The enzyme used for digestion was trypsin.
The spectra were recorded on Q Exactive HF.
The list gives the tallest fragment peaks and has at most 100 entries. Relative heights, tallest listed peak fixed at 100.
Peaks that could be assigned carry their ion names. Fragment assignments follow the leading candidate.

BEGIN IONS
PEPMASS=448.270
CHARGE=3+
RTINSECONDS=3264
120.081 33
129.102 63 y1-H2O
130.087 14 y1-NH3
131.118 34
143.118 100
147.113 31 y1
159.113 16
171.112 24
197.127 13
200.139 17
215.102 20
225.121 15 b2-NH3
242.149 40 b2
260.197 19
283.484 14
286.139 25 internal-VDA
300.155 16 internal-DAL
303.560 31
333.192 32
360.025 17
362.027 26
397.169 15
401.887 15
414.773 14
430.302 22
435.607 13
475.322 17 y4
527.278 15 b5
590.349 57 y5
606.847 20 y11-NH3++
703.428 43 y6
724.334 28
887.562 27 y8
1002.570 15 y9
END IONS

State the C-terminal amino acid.
Lysine, symbol K.

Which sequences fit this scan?
- LQVDALIDTVKK (prob. 0.99)

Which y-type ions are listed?
y1, y4, y5, y6, y8 and y9.

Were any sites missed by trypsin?
1: after K11.